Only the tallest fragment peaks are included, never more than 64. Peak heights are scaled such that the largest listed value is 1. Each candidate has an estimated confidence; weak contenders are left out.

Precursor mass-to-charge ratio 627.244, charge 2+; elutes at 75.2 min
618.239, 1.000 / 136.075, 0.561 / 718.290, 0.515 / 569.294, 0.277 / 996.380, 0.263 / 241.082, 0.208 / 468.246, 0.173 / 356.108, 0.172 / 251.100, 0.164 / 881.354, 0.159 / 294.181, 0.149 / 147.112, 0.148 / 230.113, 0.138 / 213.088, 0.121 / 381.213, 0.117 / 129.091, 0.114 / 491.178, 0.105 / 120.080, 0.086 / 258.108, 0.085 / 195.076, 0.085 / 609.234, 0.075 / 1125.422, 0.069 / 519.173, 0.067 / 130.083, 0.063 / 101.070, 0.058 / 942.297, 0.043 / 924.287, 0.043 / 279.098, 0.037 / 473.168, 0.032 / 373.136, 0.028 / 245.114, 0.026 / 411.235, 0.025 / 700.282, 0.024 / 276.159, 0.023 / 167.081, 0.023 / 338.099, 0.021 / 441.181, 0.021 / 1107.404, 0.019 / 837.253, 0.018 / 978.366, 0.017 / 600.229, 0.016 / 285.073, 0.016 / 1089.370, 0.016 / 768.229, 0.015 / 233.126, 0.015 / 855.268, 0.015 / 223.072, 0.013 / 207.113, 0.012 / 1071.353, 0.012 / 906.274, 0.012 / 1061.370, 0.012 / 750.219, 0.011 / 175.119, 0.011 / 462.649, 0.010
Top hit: QEDYC(mmts)TSSFK
Est. probability: 0.99
Not ruled out: n/a
Modified residues: methylthio (MMTS) blocking on C5; Share of listed intensity explained: 84%; Cleavages seen: 9 of 9; From protein: ShKT domain-containing protein (HPBE_LOCUS25670, A0A183GSK1); Location: 83-92; Protein's organism: Heligmosomoides polygyrus
What each peak is: 101.070 [a1], 120.080 [immonium F], 136.075 [immonium Y], 147.112 [y1], 230.113 [a2], 241.082 [b2-NH3], 251.100 [int DY-CO], 258.108 [b2], 279.098 [int DY], 294.181 [y2], 356.108 [b3-NH3], 373.136 [b3], 381.213 [y3], 441.181 [y7 2+], 468.246 [y4], 519.173 [b4-NH3], 569.294 [y5], 618.239 [p-H2O 2+], 700.282 [y6-H2O], 718.290 [y6], 768.229 [b6-H2O], 855.268 [b7-H2O], 881.354 [y7], 942.297 [b8-H2O], 978.366 [y8-H2O], 996.380 [y8], 1089.370 [b9-H2O], 1107.404 [y9-H2O], 1125.422 [y9]

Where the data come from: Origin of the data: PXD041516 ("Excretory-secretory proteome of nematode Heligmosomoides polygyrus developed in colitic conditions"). Sample organism: Heligmosomoides polygyrus bakeri. Experimental condition: material: excretory-secretory products; time: L4 stage (6 days post infection). Protein cleavage by trypsin. MS used: LTQ Orbitrap Elite.